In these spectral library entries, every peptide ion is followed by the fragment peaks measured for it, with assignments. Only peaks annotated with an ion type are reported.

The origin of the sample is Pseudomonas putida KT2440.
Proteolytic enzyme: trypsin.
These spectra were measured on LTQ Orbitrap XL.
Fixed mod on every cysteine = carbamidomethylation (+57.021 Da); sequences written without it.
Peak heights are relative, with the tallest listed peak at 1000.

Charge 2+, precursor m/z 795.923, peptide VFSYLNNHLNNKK
120.081 / 375 (immonium F)
129.102 / 336 (y1-H2O)
147.113 / 299 (y1)
219.148 / 1000 (a2)
247.145 / 542 (b2)
316.165 / 85 (b3-H2O)
334.178 / 293 (b3)
503.294 / 270 (y4)
664.344 / 189 (y11-NH3²⁺)
672.855 / 685 (y11²⁺)
746.385 / 376 (y12²⁺)
787.409 / 381 (prec-NH3²⁺)
981.523 / 614 (y8)
1094.613 / 313 (y9)
1344.696 / 333 (y11)
Confidence in the match: near certain

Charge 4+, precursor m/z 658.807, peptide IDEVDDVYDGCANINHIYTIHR
229.117 / 343 (b2)
245.076 / 182 (int. DE)
279.097 / 187 (int. YD)
330.129 / 286 (int. VDD)
358.159 / 326 (b3)
526.313 / 80 (y4)
640.841 / 82 (y10²⁺)
676.362 / 541 (y11²⁺)
687.280 / 404 (b6)
689.372 / 658 (y5)
756.380 / 174 (y12²⁺)
784.893 / 869 (y13²⁺)
802.448 / 186 (y6)
842.402 / 1000 (y14²⁺)
923.932 / 394 (y15²⁺)
1053.556 / 285 (y8)
Confidence in the match: near certain